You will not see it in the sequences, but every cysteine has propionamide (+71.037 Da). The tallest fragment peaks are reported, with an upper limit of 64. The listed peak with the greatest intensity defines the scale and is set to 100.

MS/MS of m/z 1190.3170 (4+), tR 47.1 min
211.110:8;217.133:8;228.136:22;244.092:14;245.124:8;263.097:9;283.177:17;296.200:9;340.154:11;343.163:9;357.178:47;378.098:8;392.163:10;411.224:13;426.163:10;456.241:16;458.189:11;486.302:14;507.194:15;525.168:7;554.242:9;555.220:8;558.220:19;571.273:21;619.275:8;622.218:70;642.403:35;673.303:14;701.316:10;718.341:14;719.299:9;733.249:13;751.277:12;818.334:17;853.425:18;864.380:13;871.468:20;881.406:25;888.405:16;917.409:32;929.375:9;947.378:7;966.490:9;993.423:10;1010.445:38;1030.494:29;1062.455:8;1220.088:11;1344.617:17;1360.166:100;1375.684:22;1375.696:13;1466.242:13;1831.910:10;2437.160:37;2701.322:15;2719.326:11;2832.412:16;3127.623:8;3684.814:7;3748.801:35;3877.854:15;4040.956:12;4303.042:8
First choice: LNEVDFYEPFM(+15.99)DDPVVIPGKPYTEDELVDFIEDNDRPTLR
Confidence: probable, 90%
Theoretical neutral mass: 4757.2371 Da
Mass error: +0.4 ppm
Share of listed intensity explained: 72%
Bonds covered: 17 of 39
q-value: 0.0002
Protein: Calsequestrin (casq1a, A0A8C4I898)
Precursor neutral mass: 4757.239 Da
Order not fixed by the main ion series: L1-N2, P9-D13, P14-V15, P18-K20, P21-D25, E26-D29, F30-D33, N34-D35, P37-R40
Matched peaks: b2-NH3+ 211.11 | b2+ 228.14 | internal NE 244.09 | internal PGK 283.18 | internal PVV 296.20 | b3-NH3+ 340.15 | internal NEV 343.16 | b3+ 357.18 | internal M(+15.99)DD 378.10 | internal PFM(+15.99) 392.16 | internal DPVV 411.22 | b4+ 456.24 | internal NEVD 458.19 | y4+ 486.30 | internal PFM(+15.99)D 507.19 | internal FM(+15.99)DD 525.17 | b5-NH3+ 554.24 | b5+ 571.27 | internal PFM(+15.99)DD 622.22 | y5+ 642.40 | b6-NH3+ 701.32 | b6+ 718.34 | b7-NH3+ 864.38 | y7+ 871.47 | b7+ 881.41 | b8-NH3+ 993.42 | b8+ 1010.45 | y23++ 1360.17 | y11+ 1375.70 | y25++ 1466.24 | y15+ 1831.91 | y20+ 2437.16 | y23-H2O+ 2701.32 | y23+ 2719.33 | y24+ 2832.41 | y27+ 3127.62 | y32-CH4SO+ 3684.81 | y32+ 3748.80 | y33+ 3877.85 | y34+ 4040.96 | y36+ 4303.04

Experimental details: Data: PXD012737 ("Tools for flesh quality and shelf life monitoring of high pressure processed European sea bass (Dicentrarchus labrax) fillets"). The sample under study is from Dicentrarchus labrax. The study tests how high pressure processing (600 MPa, 25 °C, 5 min) affects the quality and shelf life of European sea bass fillets stored at 2 °C, compared with unprocessed control fillets. Label-free SWATH-MS proteomics was run on pooled myofibrillar and sarcoplasmic protein extracts from control and processed fillets after short-term and long-term storage. The sample: run type: pooled QC. The proteins were cleaved with trypsin. Instrument used: TripleTOF 5600.